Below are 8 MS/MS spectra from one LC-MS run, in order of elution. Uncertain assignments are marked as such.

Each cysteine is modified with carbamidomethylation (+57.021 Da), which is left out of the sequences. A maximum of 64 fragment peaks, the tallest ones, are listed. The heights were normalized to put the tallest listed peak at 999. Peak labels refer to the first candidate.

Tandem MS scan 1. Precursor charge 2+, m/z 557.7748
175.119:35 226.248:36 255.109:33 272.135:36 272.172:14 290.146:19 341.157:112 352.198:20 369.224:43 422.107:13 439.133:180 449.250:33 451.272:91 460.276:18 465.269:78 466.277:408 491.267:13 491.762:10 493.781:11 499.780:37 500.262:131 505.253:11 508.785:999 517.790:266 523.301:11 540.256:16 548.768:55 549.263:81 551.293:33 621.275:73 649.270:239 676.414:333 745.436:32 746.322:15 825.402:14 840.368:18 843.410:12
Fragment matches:
175.119 → y1 +R
272.172 → y2 +P
369.224 → y3 +P
466.277 → y4 +P
676.414 → y6 +PL
843.410 → y7 +S(+79.97)
500.262 → y8++ +R
272.135 → b2 +DR
439.133 → b3 +S(+79.97)
649.270 → b5 +PL
746.322 → b6 +P
352.198 → y3-NH3
449.250 → y4-NH3
745.436 → y7-H3PO4
825.402 → y7-H2O
451.272 → y8-H3PO4++
255.109 → b2-NH3
341.157 → b3-H3PO4
422.107 → b3-NH3
551.293 → b5-H3PO4
621.275 → a5
508.785 → precursor-H3PO4++
548.768 → precursor-H2O++
549.263 → precursor-NH3++
Sequence: DRS(+79.97)PLPPPR - 0.99
Calculated monoisotopic mass: 1113.5332 Da
Order taken from the database: P4-L5

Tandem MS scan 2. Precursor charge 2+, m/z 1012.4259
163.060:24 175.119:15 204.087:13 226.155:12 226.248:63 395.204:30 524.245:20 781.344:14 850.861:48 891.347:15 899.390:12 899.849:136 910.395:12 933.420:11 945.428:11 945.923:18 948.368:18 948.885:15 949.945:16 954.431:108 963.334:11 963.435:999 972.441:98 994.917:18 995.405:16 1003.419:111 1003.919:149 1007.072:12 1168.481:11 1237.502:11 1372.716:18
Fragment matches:
175.119 → y1 +R
395.204 → y3 +GY
524.245 → y4 +E
781.344 → y6 +QE
910.395 → y7 +E
1168.481 → y9 +EE
899.849 → y14++
948.368 → y15++ +P
226.155 → b2 +KP
1237.502 → y10-H3PO4
850.861 → y14-H3PO4++
891.347 → y14-NH3++
899.390 → y15-H3PO4++
963.435 → precursor-H3PO4++
1003.419 → precursor-H2O++
1003.919 → precursor-NH3++
Sequence: KPSYGRS(+79.97)EEEQEEGYR - 0.85 or KPS(+79.97)YGRSEEEQEEGYR - 0.15
Calculated monoisotopic mass: 2022.8320 Da
From protein: Uncharacterized protein At5g39570 (At5g39570, Q9FKA5)
Taxon: Arabidopsis thaliana
Order taken from the database: S3-S7, Q11-E12, G14-Y15

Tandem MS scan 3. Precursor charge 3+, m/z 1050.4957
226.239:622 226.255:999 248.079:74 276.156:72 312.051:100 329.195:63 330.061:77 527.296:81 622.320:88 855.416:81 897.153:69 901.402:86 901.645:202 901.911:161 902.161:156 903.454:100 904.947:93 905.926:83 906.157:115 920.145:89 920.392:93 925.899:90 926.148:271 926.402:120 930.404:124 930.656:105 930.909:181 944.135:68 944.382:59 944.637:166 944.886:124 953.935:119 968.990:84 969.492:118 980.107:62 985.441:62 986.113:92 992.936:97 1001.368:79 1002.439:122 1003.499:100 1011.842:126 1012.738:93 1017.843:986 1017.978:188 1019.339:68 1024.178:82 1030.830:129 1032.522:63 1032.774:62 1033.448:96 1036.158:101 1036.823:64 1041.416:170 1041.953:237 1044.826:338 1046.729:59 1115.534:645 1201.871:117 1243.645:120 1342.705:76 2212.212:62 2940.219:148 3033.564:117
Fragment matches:
329.195 → y3 +PGR
527.296 → y5 +PT
903.454 → y9
1115.534 → y11 +PD
1243.645 → y12 +K
622.320 → y12++
1342.705 → y13 +V
953.935 → b16++
1017.978 → b17++ +K
276.156 → b2-H2O
855.416 → b15-H3PO4++
904.947 → b16-H3PO4++
968.990 → b17-H3PO4++
1017.843 → precursor-H3PO4+++
1044.826 → precursor-NH3+++
969.492 → b17-H3PO4++ 13C
Sequence: HRKS(+79.97)QVQESVSNDTMVKPDSSTTPTPGR - 0.25 or HRKSQVQES(+79.97)VSNDTMVKPDSSTTPTPGR - 0.20 or HRKSQVQESVS(+79.97)NDTMVKPDSSTTPTPGR - 0.10

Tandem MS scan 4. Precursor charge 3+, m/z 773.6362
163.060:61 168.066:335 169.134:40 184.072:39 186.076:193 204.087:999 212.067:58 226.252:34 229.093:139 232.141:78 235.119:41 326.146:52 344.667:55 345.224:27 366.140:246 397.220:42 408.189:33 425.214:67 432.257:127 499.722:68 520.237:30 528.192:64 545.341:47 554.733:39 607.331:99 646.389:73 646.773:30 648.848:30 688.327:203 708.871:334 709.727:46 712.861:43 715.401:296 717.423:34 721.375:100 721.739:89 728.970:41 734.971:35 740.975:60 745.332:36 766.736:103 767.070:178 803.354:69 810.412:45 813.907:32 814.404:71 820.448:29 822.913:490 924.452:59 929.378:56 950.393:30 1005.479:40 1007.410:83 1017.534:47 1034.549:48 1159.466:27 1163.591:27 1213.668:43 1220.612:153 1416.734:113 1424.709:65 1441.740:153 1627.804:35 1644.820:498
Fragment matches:
520.237 → y4
688.327 → y6 +PA
344.667 → y6++
803.354 → y7 +D
950.393 → y8 +M(+15.99)
1007.410 → y9 +G
554.733 → y10++ +T
646.773 → y12++ +PS
235.119 → b2 +HP
745.332 → b6
929.378 → b8-H3PO4
740.975 → precursor-H3PO4+++
Sequence: HPEYFADS(+79.97)PSTGM(+15.99)DPATRDE - 0.90
Calculated monoisotopic mass: 2317.8835 Da
Order taken from the database: H1-P2, E3-A6, D7-S8, P9-S10, P15-A16, T17-E20

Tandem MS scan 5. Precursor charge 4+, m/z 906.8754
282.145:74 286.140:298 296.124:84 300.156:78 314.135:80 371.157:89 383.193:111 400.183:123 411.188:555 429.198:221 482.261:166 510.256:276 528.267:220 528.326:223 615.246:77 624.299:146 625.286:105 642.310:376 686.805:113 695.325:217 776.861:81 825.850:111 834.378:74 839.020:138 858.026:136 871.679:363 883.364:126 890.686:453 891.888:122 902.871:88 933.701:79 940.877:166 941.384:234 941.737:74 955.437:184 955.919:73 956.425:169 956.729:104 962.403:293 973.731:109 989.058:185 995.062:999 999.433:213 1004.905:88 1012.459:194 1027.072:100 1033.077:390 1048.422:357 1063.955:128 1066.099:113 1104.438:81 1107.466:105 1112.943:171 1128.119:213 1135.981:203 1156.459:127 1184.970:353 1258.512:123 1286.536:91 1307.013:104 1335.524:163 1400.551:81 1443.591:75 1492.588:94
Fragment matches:
528.326 → y4
695.325 → y5 +S(+79.97)
686.805 → y10++
825.850 → y12++ +YD
883.364 → y13++ +D
940.877 → y14++ +D
1004.905 → y15++ +Q
1048.422 → y16++ +S
1112.943 → y17++ +E
1156.459 → y18++ +S
1184.970 → y19++ +G
1307.013 → y21++ +PM(+15.99)
871.679 → y21+++
1335.524 → y22++ +G
890.686 → y22+++
933.701 → y23+++ +E
995.062 → y25+++ +PS
1033.077 → y26+++ +N
1066.099 → y27+++ +V
1128.119 → y29+++ +GE
300.156 → b3 +EIG
429.198 → b4 +E
528.267 → b5 +V
642.310 → b6 +N
955.437 → b9 +PSE
1012.459 → b10 +G
776.861 → y12-H3PO4++
834.378 → y13-H3PO4++
891.888 → y14-H3PO4++
955.919 → y15-H3PO4++
999.433 → y16-H3PO4++
1063.955 → y17-H3PO4++
1104.438 → y17-NH3++
1107.466 → y18-H3PO4++
1135.981 → y19-H3PO4++
1286.536 → y22-H3PO4++
282.145 → b3-H2O
411.188 → b4-H2O
510.256 → b5-H2O
624.299 → b6-H2O
625.286 → b6-NH3
286.140 → int GEV
296.124 → int PSE-H2O
314.135 → int PSE
371.157 → int PSEG
400.183 → int GEVN
615.246 → int PSEGPM(+15.99)
941.384 → y14++ 13C
Sequence: EIGEVNPSEGPM(+15.99)GSESQDDYDNYERDS(+79.97)PQRK - 0.99
Calculated monoisotopic mass: 3623.4632 Da
From protein: SUPPRESSOR-OF-WHITE-APRICOT/SURP RNA-binding domain containing protein 1 (SWAP1, O49570)
Taxon: Arabidopsis thaliana
Order taken from the database: E1-I2, P7-S8, P11-M12, Y20-D21, N22-D26, P28-K31

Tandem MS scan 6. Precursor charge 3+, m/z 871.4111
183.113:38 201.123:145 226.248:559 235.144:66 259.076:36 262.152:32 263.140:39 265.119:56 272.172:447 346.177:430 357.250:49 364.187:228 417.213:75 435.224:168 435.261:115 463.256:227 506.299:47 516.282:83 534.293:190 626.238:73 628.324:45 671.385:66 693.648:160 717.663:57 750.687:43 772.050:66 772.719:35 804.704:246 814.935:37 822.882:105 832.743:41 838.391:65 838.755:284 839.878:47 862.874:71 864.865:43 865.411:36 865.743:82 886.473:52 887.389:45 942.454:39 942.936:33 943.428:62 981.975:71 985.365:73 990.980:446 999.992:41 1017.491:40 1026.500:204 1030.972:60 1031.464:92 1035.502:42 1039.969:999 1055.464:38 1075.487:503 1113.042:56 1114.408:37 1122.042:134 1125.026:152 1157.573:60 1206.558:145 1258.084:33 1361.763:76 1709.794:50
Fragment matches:
272.172 → y2 +PR
985.365 → y9
1114.408 → y10 +E
626.238 → y11++ +H
864.865 → y16++
1039.969 → y19++ +PPR
1075.487 → y20++ +A
1125.026 → y21++ +V
1206.558 → y22++ +Y
804.704 → y22+++
838.391 → y23+++ +T
201.123 → b2 +VT
364.187 → b3 +Y
463.256 → b4 +V
534.293 → b5 +A
1361.763 → b13
887.389 → y9-H3PO4
990.980 → y19-H3PO4++
1030.972 → y19-H2O++
1031.464 → y19-NH3++
1026.500 → y20-H3PO4++
1157.573 → y22-H3PO4++
183.113 → b2-H2O
346.177 → b3-H2O
516.282 → b5-H2O
1035.502 → b20-NH3++
1122.042 → b22-H3PO4++
435.261 → a4
506.299 → a5
838.755 → precursor-H3PO4+++
865.411 → precursor-H2O+++
865.743 → precursor-NH3+++
235.144 → int YV-CO
263.140 → int YV
265.119 → int TY
435.224 → int TYVA
Sequence: VTYVAPPRPPSPVHEGSEEGSS(+79.97)PR - 0.85
Calculated monoisotopic mass: 2611.2068 Da
Order taken from the database: P6-R8, P9-V13, G16-S22, P23-R24

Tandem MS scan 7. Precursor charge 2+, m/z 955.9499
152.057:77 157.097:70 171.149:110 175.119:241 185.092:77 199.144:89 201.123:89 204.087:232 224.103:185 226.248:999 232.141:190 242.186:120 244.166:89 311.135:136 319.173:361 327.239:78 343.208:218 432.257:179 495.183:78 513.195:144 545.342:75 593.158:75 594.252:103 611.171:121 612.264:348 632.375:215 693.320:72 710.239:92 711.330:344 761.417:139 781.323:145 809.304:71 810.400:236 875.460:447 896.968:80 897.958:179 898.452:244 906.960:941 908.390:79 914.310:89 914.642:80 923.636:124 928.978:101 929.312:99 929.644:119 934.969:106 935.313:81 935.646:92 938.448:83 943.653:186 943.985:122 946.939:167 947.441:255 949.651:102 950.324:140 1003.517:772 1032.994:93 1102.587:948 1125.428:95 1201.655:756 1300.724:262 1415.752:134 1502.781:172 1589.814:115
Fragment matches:
175.119 → y1 +R
232.141 → y2 +G
319.173 → y3 +S
432.257 → y4 +L
545.342 → y5 +L
632.375 → y6 +S
761.417 → y7 +E
875.460 → y8 +N
1003.517 → y9 +Q
1102.587 → y10 +V
1201.655 → y11 +V
1300.724 → y12 +V
1415.752 → y13 +D
1502.781 → y14 +S
1589.814 → y15 +S
611.171 → b6
710.239 → b7 +V
809.304 → b8 +V
224.103 → b3-H3PO4
311.135 → b4-H3PO4
513.195 → b6-H3PO4
593.158 → b6-H2O
612.264 → b7-H3PO4
711.330 → b8-H3PO4
810.400 → b9-H3PO4
906.960 → precursor-H3PO4++
946.939 → precursor-H2O++
947.441 → precursor-NH3++
171.149 → int VV-CO
199.144 → int VV
201.123 → int SL
Sequence: S(+79.97)PGSSDVVVQNESLLSGR - 0.90 or SPGS(+79.97)SDVVVQNESLLSGR - 0.10
Calculated monoisotopic mass: 1909.8783 Da
Order taken from the database: S1-G3

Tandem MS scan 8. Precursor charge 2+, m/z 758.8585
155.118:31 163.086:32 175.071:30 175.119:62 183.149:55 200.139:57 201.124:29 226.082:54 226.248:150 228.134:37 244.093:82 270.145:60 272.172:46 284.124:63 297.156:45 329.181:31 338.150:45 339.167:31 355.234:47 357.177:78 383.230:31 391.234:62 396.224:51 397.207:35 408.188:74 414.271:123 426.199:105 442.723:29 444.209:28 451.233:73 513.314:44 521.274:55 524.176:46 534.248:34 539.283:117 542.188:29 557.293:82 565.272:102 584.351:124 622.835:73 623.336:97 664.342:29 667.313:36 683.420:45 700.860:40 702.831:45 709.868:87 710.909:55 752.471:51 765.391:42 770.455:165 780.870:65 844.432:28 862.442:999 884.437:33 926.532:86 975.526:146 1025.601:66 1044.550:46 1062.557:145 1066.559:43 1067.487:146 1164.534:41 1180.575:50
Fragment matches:
175.119 → y1 +R
451.233 → y3 +FE
565.272 → y4 +N
664.342 → y5 +V
765.391 → y6 +T
862.442 → y7 +P
975.526 → y8 +L
1062.557 → y9 +S
175.071 → b2 +SS
542.188 → b5 +S(+79.97)LS
844.432 → y7-H2O
1044.550 → y9-H2O
622.835 → y11-H3PO4++
244.093 → b3-H3PO4
357.177 → b4-H3PO4
444.209 → b5-H3PO4
524.176 → b5-H2O
557.293 → b6-H3PO4
709.868 → precursor-H3PO4++
201.124 → int LS
623.336 → y11-H3PO4++ 13C
Sequence: SSS(+79.97)LSLPTVNFER - 0.95
Calculated monoisotopic mass: 1515.6970 Da
Order taken from the database: S3-L4, F11-E12

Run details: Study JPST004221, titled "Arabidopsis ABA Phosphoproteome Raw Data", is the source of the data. Sample species: Arabidopsis thaliana. Recorded for this sample: strain: Col-0; genotype: wild type; material: shoot; treatment: abscisic acid (ABA); dose: 50 µM; time: 90 min; extract: phosphopeptide enrichment (HAMMOC). Digestion of the proteins employed trypsin. Spectra were acquired by HCD fragmentation; the instrument was Q Exactive.